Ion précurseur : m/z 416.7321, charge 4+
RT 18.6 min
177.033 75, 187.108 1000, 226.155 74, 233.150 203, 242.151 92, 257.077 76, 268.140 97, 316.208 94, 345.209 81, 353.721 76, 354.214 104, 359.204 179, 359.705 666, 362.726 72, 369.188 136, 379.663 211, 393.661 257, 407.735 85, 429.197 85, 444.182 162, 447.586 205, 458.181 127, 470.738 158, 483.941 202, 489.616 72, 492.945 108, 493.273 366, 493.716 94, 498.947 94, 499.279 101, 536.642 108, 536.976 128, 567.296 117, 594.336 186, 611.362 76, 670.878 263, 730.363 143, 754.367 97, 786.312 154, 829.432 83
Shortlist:
  (pyro)-QRTPKIQVYSRHPA, probability 0.99
Mods: cyclisation to pyroglutamate on the N-terminus; Precursor mass error: +2.3 ppm; Share of listed intensity explained: 46%; Bonds covered: 9 of 13; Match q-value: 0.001; Organism: Homo sapiens; Neutral mass: 1662.899 Da
Interpreted peaks: 187.108: y2; 567.296: y5; 730.363: y6; 829.432: y7; 268.140: b2; 369.188: b3; 594.336: b5; 354.214: b6^2; 670.878: b11^2; 447.586: b11^3; 493.273: b12^3; 470.738: y8-NH3^2; 345.209: b6-H2O^2; 226.155: int. PK; 242.151: int. IQ

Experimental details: Organism: Homo sapiens. Conditions of this sample: strain: LP-1; material: cell line MHC class I immunopeptides; extract: 35% acetonitrile C18 elution. The analysis was done without digesting the sample with a protease. Spectra were acquired by HCD fragmentation; the instrument was Q Exactive.